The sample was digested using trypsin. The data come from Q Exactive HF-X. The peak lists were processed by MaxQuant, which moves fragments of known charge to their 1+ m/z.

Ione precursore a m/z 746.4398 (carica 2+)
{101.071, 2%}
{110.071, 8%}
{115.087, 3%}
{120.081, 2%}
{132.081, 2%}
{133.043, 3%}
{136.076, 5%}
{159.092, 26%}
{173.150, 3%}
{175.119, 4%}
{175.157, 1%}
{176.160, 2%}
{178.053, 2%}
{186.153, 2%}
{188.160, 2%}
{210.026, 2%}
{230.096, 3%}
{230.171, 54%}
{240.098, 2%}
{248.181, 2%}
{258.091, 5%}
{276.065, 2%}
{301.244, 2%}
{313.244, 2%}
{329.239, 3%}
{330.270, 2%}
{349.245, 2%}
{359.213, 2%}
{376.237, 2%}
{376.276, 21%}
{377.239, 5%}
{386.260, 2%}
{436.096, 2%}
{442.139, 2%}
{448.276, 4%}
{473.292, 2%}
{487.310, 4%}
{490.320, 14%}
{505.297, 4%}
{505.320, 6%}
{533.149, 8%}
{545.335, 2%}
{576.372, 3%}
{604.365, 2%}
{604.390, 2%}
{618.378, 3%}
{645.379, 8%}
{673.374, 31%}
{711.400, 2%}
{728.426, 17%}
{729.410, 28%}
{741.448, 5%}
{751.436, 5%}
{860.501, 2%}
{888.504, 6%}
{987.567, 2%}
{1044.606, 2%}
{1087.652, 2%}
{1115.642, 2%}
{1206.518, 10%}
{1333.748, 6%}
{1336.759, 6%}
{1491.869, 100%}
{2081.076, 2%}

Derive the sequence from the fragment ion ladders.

The precursor, m/z 746.4398 with charge state 2+, has neutral mass 1490.865 Da.

y ladder, read from the C-terminal end, beginning with water plus a proton (19.018):
y1 376.276: +357.258 = K(+229.16)
y2 505.320: +129.044 = E
y3 604.390: +99.070 = V
y4 741.448: +137.058 = H
y ion 1044.606: +303.158 = possibly F + R
y ion 1115.642: +71.036 = A
Last y -> MH+ (whole peptide): 376.23 = F with the terminal +229.16

Reading the b ions from the N-terminus, with a proton (1.007) as the start:
b1 377.239: +376.232 = F with the terminal +229.16
b2 448.276: +71.037 = A
b3 505.297: +57.021 = G
b4 604.365: +99.068 = V
b5 751.436: +147.071 = F
b6 888.504: +137.068 = H
b7 987.567: +99.063 = V
From the final b ion to the whole peptide (MH+ minus water): 486.29 = possibly E + K(+229.16)

The spectrum is assigned to [TMT6plex]-FAGVFHVEK[TMT6plex], calculated mass 1490.865 Da.

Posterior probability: 99%
Labelled peaks:
ion	m/z
imm. H	110.07
imm. F	120.08
whole tag	230.17
a1	349.25
y1	376.28
b1	377.24
b2	448.28
y2-H2O	487.31
b3	505.30
y2	505.32
a4	576.37
b4	604.37
y3	604.39
y4	741.45
b5	751.44
a6	860.50
b6	888.50
b7	987.57
y7	1044.61
y8	1115.64
p	1491.87